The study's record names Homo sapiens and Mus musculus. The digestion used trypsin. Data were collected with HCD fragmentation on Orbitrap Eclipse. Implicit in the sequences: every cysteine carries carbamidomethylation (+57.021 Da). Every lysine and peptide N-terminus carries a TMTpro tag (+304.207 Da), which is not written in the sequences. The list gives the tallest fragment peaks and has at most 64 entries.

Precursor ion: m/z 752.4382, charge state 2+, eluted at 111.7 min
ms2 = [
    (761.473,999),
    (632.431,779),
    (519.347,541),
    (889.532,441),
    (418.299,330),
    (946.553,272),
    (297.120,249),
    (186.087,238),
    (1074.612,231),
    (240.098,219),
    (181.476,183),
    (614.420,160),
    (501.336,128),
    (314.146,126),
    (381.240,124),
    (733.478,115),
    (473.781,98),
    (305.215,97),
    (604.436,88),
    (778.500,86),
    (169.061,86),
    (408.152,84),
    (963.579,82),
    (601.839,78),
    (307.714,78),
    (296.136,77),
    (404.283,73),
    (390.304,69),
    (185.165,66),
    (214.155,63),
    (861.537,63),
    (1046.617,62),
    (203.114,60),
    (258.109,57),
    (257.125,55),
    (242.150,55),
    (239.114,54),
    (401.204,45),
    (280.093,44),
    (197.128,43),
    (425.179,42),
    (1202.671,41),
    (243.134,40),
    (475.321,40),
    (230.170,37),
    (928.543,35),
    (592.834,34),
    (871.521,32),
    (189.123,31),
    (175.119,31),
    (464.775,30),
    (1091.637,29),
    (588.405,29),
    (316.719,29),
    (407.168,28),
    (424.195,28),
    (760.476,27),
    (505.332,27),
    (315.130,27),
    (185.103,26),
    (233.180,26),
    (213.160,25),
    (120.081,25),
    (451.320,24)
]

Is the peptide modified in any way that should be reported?
No, none to report.

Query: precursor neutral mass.
A neutral mass of 1502.862 Da follows from (m/z − 1.00728) × 2.

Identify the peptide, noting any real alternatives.
LTLEQGQQLVA
Match confidence: 99%

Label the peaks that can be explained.
185.17 internal-LV-CO | 186.09 internal-QG | 189.12 y2 | 213.16 internal-LV | 214.16 internal-QL-CO | 240.10 internal-EQ-H2O | 242.15 internal-QL | 243.13 internal-LE | 257.13 internal-QQ | 258.11 internal-EQ | 297.12 internal-EQG-H2O | 305.22 cleaved tag | 314.15 internal-QGQ | 315.13 internal-EQG | 390.30 a1 | 418.30 b1 | 501.34 b2-H2O | 519.35 b2 | 604.44 a3 | 614.42 b3-H2O | 632.43 b3 | 733.48 a4 | 761.47 b4 | 861.54 a5 | 871.52 b5-H2O | 889.53 b5 | 928.54 b6-H2O | 946.55 b6 | 1046.62 a7 | 1074.61 b7 | 1202.67 b8

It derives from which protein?
Spectrin beta chain, non-erythrocytic 2 (SPTBN2, O15020, Homo sapiens), residues 699 to 709; number of other genes with the same peptide: 1.

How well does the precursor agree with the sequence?
The m/z should be 752.4387 in theory, so the error is -0.7 ppm.

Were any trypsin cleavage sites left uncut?
None present.

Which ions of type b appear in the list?
b1, b2, b3, b4, b5, b6, b7 and b8.